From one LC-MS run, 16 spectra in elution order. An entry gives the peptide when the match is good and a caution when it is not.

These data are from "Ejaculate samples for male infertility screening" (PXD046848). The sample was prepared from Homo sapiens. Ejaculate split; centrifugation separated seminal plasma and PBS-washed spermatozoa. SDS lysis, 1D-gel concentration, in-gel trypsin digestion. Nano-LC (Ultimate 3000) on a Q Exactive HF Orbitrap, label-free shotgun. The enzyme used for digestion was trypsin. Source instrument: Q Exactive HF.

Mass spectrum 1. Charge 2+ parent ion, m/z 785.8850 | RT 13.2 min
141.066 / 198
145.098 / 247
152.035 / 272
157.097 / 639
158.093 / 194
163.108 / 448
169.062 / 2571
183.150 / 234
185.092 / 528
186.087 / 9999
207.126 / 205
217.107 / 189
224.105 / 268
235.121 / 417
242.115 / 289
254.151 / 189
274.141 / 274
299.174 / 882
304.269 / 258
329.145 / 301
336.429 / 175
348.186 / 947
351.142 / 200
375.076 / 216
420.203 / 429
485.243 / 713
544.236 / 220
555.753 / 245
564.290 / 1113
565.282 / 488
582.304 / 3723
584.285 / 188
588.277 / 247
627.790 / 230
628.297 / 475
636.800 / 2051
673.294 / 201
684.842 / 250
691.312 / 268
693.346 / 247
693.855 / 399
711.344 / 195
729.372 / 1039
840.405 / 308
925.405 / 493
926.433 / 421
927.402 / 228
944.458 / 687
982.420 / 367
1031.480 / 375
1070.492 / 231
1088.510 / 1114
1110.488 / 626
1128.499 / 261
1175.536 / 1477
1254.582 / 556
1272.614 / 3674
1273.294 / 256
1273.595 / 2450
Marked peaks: no ion series assigned
Putative peptide: unidentified

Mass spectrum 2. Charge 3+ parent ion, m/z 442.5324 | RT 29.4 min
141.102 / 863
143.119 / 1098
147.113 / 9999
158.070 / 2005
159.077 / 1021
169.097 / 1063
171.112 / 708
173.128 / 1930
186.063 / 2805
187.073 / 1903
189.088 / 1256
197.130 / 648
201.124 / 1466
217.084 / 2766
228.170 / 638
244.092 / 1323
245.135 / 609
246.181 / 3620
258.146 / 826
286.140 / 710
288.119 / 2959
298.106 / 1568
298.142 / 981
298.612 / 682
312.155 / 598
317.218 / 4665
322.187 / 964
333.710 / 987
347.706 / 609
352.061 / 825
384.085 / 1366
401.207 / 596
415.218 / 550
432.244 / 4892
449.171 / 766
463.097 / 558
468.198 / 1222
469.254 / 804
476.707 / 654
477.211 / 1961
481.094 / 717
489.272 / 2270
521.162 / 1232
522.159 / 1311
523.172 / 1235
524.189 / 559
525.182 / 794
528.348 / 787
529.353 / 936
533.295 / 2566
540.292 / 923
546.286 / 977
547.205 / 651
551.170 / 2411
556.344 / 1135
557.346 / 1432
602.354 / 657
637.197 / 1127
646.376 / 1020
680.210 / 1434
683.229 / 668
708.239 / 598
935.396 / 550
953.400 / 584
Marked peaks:
- 147.113: y1
- 246.181: y2
- 317.218: y3
- 432.244: y4
- 533.295: y5
- 646.376: y6
- 201.124: b2
- 551.170: b5
- 680.210: b6
- 228.170: y2-H2O
- 415.218: y4-NH3
- 258.146: y5-H2O²⁺
- 173.128: a2
- 523.172: a5
- 286.140: internal-DAV
- 288.119: internal-TDA
- 298.142: internal-PAE
Putative peptide: LSEPAELTDAVK + an iron(III) ion in place of three protons (+52.911 Da) (site open) (fairly confident, 90%)
From protein: Prostate-specific antigen (KLK3, P07288)
Location: 126-137

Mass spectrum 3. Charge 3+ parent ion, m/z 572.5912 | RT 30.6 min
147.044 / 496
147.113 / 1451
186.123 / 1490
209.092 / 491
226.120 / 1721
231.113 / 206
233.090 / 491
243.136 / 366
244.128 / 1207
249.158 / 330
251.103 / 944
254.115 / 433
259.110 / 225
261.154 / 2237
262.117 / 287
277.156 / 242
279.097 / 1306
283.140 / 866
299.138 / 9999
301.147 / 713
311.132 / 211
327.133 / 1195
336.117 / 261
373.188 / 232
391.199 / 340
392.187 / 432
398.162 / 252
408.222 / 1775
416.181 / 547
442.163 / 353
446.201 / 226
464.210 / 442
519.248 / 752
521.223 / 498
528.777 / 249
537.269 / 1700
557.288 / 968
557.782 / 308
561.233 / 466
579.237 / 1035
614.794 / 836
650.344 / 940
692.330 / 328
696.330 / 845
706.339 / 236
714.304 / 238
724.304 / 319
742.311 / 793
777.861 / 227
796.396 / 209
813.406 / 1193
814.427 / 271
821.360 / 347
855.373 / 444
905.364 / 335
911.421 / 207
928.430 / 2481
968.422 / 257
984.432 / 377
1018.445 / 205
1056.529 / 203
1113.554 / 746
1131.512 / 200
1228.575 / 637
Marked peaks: no ion series assigned
Putative peptide: unknown

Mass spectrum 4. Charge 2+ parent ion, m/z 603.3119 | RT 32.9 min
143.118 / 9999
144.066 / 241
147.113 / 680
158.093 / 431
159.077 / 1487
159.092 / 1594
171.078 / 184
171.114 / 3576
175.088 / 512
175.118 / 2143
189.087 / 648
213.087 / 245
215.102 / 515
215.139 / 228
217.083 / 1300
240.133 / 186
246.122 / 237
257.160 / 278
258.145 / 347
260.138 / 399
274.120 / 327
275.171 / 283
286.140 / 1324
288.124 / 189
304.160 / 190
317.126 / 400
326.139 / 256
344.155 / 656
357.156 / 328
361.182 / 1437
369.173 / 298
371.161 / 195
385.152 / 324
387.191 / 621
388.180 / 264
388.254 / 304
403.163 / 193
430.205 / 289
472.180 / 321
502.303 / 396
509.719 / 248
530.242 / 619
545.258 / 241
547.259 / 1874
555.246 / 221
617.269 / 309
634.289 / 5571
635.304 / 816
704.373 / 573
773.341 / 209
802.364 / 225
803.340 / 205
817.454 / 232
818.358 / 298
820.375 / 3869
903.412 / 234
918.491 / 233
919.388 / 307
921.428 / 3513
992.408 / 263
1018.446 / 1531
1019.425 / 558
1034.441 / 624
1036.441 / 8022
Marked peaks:
- 147.113: y1
- 275.171: y2
- 388.254: y3
- 502.303: y4
- 704.373: y5
- 817.454: y6
- 918.491: y7
- 159.077: b2
- 288.124: b3
- 818.358: b7
- 257.160: y2-H2O
- 258.145: y2-NH3
- 371.161: b4-H2O
- 159.092: Imm-W
Putative peptide: SAETLW[Oxidation]NIQK (tentative, 40%)

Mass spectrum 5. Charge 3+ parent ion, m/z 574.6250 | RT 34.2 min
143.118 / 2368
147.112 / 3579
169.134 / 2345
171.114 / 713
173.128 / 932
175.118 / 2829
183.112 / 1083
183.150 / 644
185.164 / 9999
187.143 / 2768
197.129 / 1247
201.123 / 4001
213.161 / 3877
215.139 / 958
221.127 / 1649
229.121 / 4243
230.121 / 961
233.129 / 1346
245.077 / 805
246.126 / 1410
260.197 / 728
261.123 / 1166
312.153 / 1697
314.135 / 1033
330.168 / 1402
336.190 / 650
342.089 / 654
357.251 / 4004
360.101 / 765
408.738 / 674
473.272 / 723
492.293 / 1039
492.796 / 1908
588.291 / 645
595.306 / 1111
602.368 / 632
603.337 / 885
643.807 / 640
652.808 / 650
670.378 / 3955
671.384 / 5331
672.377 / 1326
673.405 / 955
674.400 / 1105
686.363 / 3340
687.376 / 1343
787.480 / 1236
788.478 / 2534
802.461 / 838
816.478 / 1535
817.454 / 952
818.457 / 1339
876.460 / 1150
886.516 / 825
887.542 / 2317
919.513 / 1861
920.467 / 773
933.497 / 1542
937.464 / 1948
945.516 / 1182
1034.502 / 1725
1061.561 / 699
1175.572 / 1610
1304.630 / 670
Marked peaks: no ion series assigned
Putative peptide: unknown

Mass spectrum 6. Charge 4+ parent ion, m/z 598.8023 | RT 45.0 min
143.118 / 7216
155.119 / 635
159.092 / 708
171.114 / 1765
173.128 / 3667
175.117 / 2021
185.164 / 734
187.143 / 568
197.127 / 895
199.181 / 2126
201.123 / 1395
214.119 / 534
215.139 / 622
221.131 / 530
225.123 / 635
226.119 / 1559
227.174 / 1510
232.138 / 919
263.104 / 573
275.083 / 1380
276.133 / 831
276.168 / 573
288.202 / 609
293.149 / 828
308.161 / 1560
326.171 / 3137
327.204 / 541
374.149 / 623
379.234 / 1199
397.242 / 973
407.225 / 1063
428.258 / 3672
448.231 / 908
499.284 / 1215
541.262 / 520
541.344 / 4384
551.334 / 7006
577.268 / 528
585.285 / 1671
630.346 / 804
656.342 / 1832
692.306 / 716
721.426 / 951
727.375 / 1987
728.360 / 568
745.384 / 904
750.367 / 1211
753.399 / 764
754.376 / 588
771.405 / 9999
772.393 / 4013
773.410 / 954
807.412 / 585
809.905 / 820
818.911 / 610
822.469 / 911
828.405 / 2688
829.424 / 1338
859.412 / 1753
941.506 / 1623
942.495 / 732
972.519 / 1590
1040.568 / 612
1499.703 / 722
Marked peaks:
- 175.117: y1
- 288.202: y2
- 448.231: y3
- 585.285: y4
- 293.149: y4²⁺
- 656.342: y5
- 727.375: y6
- 828.405: y7
- 941.506: y8
- 215.139: b2
- 197.127: b2-H2O
- 187.143: a2
- 159.092: Imm-W
Putative peptide: ITC[Carbamidomethyl]GGIYIGGC[Carbamidomethyl]WILTAAHC[Carbamidomethyl]LR (fairly confident, 90%)
Elemental formula: C105H166N30O28S3
Theoretical neutral mass: 2391.1650 Da
From protein: Complement factor I (CFI, P05156)
Location: 363-383
Specificity: one end was not made by the enzyme

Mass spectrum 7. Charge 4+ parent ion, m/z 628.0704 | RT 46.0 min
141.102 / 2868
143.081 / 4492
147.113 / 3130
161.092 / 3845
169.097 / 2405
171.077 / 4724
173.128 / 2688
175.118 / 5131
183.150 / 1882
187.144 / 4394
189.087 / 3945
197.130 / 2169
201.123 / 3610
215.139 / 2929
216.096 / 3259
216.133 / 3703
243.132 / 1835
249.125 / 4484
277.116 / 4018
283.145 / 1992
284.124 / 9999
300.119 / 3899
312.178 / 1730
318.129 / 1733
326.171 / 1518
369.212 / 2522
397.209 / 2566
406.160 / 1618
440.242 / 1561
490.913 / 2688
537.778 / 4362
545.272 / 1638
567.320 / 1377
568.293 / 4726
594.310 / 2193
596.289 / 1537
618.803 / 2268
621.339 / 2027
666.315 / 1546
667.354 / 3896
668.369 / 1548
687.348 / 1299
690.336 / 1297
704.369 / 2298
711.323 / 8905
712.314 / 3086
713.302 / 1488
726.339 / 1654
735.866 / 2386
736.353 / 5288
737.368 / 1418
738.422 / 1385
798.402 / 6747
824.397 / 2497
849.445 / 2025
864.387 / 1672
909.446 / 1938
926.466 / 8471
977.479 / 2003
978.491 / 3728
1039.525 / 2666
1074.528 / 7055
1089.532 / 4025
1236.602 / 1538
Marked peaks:
- 147.113: y1
- 567.320: y5
- 704.369: y6
- 864.387: y7
- 977.479: y8
- 1074.528: y9
- 537.778: y9²⁺
- 594.310: y10²⁺
- 687.348: y12²⁺
- 735.866: y13²⁺
- 490.913: y13³⁺
- 216.133: b2
- 1039.525: b9
- 397.209: b7-H2O²⁺
Putative peptide: SKPPQC[Carbamidomethyl]LDIPADLPLC[Carbamidomethyl]HTVGYK (fairly confident, 90%)
Elemental formula: C111H177N29O33S2
Theoretical neutral mass: 2508.2505 Da
From protein: Secreted frizzled-related protein 5 (SFRP5, Q5T4F7)
Location: 48-69
Specificity: one end was not made by the enzyme

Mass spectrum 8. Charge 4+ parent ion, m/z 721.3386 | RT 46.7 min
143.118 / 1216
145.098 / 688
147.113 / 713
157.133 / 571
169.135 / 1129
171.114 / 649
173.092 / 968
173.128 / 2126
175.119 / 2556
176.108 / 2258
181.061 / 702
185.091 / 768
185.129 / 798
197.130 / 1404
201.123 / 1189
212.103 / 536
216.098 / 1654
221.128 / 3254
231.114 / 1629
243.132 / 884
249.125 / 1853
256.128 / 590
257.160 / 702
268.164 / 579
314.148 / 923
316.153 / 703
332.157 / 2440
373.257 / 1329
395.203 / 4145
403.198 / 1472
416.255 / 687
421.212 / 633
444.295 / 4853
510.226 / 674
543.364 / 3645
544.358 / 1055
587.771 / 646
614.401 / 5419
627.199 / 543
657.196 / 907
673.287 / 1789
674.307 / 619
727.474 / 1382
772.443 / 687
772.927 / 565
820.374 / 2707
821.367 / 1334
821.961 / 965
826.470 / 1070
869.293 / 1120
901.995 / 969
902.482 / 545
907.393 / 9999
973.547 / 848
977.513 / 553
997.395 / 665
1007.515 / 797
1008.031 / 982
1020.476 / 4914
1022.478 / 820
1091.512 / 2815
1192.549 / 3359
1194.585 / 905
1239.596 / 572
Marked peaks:
- 175.119: y1
- 373.257: y3
- 444.295: y4
- 543.364: y5
- 614.401: y6
- 727.474: y7
- 772.443: y14²⁺
- 821.961: y15²⁺
- 901.995: y16²⁺
- 1007.515: y18²⁺
- 216.098: b2
- 657.196: b6
- 869.293: b8
- 257.160: y2-NH3
Putative peptide: SQQSSDPDPNC[Carbamidomethyl]VDRPVEGYLAVAVVR, carrying an aluminium ion in place of three protons (+23.958 Da) at an undetermined site (tentative, 40%)

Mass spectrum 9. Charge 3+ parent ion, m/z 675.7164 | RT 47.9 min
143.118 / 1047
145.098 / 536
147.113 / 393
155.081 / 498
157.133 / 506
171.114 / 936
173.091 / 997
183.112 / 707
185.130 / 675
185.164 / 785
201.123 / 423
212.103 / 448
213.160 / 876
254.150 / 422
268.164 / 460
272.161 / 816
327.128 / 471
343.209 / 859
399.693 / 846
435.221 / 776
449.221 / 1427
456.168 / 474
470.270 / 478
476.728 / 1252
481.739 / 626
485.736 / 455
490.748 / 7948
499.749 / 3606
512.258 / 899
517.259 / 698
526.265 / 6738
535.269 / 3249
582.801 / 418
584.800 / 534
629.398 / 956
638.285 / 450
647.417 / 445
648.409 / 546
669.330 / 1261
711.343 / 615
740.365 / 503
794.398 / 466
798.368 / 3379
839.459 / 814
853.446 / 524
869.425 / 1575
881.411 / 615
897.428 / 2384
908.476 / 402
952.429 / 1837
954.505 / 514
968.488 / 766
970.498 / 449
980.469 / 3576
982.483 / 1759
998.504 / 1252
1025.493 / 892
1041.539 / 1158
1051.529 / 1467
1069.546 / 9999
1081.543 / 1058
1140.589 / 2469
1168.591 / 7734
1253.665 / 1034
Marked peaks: no ion series assigned
Putative peptide: unknown

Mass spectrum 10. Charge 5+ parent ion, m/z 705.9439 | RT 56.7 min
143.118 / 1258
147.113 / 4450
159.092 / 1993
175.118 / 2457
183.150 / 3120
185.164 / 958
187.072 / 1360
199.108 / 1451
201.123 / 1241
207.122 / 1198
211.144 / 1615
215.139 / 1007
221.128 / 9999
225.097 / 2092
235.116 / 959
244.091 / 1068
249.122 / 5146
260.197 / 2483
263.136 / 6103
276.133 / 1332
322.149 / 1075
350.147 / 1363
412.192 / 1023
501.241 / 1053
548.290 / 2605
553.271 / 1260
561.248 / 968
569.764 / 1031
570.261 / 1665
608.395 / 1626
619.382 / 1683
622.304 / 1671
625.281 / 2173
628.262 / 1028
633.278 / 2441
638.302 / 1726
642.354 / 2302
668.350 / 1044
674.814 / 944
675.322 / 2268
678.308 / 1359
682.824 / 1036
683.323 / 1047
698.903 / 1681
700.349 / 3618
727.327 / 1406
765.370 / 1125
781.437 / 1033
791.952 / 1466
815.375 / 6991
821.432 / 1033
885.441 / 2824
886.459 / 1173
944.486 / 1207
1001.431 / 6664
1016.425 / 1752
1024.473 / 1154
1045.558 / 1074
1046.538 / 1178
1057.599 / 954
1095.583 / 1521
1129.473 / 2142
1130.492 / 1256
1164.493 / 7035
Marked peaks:
- 147.113: y1
- 260.197: y2
- 885.441: y7
- 1095.583: y9
- 548.290: y9²⁺
- 225.097: b2
- 622.304: b5
- 561.248: b10²⁺
- 625.281: b11²⁺
- 674.814: b12²⁺
- 765.370: b20³⁺
Putative peptide: HSLFHPEDTGQVFQVSH[Oxidation]SFPHPLYDM[Oxidation]SLLK (doubtful, 10%); or HSLFHPEDTGQVFQVSHSFPH[Oxidation]PLYDM[Oxidation]SLLK (doubtful, 10%); or HSLFHPEDTGQVFQVSHSFP[Oxidation]HPLYDM[Oxidation]SLLK (doubtful, 10%)

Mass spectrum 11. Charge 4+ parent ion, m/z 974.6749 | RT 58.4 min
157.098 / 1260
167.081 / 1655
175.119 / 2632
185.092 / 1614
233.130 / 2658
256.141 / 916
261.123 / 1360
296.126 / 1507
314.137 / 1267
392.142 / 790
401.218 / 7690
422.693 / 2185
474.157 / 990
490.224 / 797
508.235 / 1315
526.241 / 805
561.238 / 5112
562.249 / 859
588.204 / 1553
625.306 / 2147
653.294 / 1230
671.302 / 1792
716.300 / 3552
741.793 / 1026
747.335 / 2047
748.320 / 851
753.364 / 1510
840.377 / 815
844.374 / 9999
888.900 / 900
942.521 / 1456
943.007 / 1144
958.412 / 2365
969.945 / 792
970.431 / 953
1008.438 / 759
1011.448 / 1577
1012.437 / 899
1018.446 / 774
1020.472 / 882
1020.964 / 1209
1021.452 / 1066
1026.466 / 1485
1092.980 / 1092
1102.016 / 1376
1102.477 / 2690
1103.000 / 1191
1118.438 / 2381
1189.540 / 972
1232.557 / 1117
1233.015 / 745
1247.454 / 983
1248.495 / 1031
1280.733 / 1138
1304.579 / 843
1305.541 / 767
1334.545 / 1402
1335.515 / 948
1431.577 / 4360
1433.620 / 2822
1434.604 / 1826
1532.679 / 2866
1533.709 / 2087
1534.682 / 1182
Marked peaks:
- 175.119: y1
- 401.218: y3
- 561.238: y4
- 747.335: y5
- 844.374: y6
- 422.693: y6²⁺
- 958.412: y7
- 1118.438: y8
- 1334.545: y10
- 1431.577: y11
- 716.300: y11²⁺
- 1434.604: y22²⁺
- 185.092: b2
- 526.241: b5
- 625.306: b6
- 753.364: b7
- 1026.466: b9
- 1189.540: b10
- 1304.579: b11
- 1433.620: b12
- 1532.679: b13
- 969.945: b16²⁺
- 1020.472: b17²⁺
- 167.081: b2-H2O
- 508.235: b5-H2O
- 1011.448: b17-H2O²⁺
- 1092.980: b18-H2O²⁺
- 157.098: a2
- 233.130: internal-YP-CO
- 261.123: internal-YP
- 296.126: internal-PSE-H2O
- 314.137: internal-PSE
Putative peptide: SPGFHVQSWYDEVKDYTYPYPSEC[Carbamidomethyl]NPWC[Carbamidomethyl]PER at M+2 (confident, 99%)
Elemental formula: C177H237N43O54S2
Theoretical neutral mass: 3892.6562 Da
From protein: Cysteine-rich secretory protein LCCL domain-containing 2 (CRISPLD2, Q9H0B8)
Location: 123-153

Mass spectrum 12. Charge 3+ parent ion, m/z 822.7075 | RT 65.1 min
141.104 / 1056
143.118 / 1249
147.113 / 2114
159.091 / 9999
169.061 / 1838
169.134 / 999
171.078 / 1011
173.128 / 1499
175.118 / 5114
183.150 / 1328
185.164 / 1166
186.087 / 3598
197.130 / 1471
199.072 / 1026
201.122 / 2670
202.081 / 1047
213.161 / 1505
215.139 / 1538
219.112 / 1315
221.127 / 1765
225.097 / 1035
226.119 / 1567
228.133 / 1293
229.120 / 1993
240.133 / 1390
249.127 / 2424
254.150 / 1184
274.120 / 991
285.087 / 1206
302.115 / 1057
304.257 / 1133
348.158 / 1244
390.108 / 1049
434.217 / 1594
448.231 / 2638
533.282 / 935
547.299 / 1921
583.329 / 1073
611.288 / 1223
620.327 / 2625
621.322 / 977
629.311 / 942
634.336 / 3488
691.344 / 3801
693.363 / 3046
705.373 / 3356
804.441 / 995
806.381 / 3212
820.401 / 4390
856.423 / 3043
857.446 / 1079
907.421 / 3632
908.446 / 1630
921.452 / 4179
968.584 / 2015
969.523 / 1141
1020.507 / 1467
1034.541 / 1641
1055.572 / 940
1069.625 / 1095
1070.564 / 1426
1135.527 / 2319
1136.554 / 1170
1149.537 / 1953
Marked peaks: no ion series assigned
Putative peptide: no confident match

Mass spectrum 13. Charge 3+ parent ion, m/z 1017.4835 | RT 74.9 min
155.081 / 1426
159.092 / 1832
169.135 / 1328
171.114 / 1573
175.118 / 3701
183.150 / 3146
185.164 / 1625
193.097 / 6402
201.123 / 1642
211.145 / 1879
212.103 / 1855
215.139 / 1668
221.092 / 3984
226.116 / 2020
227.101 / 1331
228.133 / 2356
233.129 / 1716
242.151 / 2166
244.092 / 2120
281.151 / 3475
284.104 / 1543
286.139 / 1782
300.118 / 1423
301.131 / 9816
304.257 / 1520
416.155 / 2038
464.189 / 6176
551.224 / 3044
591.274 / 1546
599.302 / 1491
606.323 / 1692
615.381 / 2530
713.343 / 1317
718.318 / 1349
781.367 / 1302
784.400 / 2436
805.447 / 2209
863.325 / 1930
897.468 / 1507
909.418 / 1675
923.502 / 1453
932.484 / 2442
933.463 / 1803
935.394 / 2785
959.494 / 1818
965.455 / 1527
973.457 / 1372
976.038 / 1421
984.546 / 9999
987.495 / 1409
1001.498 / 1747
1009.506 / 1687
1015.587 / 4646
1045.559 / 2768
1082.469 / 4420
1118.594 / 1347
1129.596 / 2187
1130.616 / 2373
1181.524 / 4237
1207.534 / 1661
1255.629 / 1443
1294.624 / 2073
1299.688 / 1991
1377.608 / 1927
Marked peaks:
- 281.151: y2
- 301.131: b2
- 464.189: b3
- 551.224: b4
- 935.394: b8
- 1082.469: b9
- 1181.524: b10
- 591.274: b10²⁺
- 1294.624: b11
- 286.139: internal-SPT
- 300.118: internal-PDS
Putative peptide: YHYSPTEGFVLVTC[Carbamidomethyl]DDLRPDSFLGYV (fairly confident, 90%)
Elemental formula: C140H200N32O43S
Theoretical neutral mass: 3049.4168 Da
From protein: Probable inactive ribonuclease-like protein 12 (RNASE12, Q5GAN4)
Location: 121-146
Specificity: one end was not made by the enzyme

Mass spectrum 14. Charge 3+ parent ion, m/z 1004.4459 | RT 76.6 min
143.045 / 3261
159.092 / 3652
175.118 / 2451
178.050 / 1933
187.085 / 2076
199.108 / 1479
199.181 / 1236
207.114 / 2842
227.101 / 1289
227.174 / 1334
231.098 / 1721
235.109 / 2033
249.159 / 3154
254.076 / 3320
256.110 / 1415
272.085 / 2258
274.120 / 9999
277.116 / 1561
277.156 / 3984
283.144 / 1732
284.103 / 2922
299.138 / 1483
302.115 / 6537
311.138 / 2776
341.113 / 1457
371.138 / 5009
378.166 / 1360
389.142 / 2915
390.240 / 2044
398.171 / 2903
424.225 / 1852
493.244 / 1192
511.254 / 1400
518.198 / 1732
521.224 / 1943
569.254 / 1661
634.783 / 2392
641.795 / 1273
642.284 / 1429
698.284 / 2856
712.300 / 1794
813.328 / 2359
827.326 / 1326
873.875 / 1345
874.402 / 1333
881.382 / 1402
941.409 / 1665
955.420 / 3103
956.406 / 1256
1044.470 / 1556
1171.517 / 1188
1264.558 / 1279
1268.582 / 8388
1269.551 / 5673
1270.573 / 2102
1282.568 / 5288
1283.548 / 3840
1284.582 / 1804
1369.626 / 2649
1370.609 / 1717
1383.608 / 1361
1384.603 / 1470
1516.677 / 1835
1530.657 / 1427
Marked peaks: no ion series assigned
Putative peptide: unidentified

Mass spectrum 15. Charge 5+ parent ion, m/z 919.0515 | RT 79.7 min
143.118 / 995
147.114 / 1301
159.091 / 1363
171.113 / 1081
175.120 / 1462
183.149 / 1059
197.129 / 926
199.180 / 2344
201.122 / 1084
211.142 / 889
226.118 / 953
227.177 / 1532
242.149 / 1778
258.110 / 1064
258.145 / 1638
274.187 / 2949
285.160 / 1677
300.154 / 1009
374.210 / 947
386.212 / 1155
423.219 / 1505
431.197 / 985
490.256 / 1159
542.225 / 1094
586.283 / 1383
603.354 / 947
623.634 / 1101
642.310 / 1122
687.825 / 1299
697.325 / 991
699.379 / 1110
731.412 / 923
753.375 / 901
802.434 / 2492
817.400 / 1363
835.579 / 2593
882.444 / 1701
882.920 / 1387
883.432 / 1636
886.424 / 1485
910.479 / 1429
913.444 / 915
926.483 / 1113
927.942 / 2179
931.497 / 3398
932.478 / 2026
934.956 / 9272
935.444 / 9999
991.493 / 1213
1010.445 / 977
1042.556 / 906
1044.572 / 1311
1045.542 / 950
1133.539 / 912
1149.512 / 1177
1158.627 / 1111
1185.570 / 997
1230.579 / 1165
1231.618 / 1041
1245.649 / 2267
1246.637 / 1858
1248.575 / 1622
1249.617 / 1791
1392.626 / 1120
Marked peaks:
- 147.114: y1
- 423.219: y3
- 586.283: y4
- 699.379: y5
- 1042.556: y8
- 886.424: y14²⁺
- 934.956: y15²⁺
- 623.634: y15³⁺
- 991.493: y16²⁺
- 227.177: b2
- 374.210: b3
- 1149.512: b10
- 1248.575: b11
- 1392.626: b13
- 753.375: b14²⁺
- 817.400: b15²⁺
- 882.920: b16²⁺
- 258.145: y2-H2O
- 883.432: b8-CH4SO
- 1230.579: b11-H2O
- 687.825: b13-H2O²⁺
- 199.180: a2
- 300.154: internal-ALD
- 431.197: internal-MALD
Putative peptide: LIM[Oxidation]YSAHDTTVSGLQMALDVYNGLLPPYASC[Propionamide]HLTELYFEK (doubtful, 35%)

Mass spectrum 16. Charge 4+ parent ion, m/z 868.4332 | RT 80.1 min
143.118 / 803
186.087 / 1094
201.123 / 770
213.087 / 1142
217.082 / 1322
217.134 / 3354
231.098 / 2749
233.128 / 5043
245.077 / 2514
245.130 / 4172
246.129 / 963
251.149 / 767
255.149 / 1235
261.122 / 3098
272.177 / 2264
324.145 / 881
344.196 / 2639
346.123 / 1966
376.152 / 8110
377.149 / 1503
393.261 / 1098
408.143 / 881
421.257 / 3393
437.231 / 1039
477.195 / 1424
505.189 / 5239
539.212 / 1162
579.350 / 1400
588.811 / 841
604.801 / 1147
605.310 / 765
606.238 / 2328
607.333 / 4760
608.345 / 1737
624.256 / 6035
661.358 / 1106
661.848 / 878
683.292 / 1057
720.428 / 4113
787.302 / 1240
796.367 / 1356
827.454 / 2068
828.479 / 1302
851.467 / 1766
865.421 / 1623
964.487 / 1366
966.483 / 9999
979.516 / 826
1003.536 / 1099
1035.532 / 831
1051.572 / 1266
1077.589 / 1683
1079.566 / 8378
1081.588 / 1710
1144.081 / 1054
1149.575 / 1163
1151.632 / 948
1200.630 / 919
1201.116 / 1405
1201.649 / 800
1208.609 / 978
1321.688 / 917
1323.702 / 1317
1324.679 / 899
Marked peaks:
- 624.256: y5
- 787.302: y6
- 421.257: b4
- 607.333: b5
- 720.428: b6
- 851.467: b7
- 966.483: b8
- 1079.566: b9
- 588.811: b10²⁺
- 1323.702: b11
- 1144.081: b21²⁺
- 1200.630: b22²⁺
- 231.098: y2-H2O
- 346.123: y3-H2O
- 606.238: y5-H2O
- 1077.589: b20-H2O²⁺
- 143.118: a2
- 393.261: a4
- 1051.572: a9
- 344.196: internal-PFV
- 376.152: internal-PYD
- 437.231: internal-IHW
- 505.189: internal-PYDE
- 539.212: internal-YPYD
Putative peptide: AVIHWIMDIPFVLSANLHGGDLVANYPYDET (fairly confident, 90%)
Elemental formula: C161H236N38O46S
Theoretical neutral mass: 3469.7017 Da
From protein: Carboxypeptidase E (CPE, P16870)
Location: 231-261
Specificity: one end was not made by the enzyme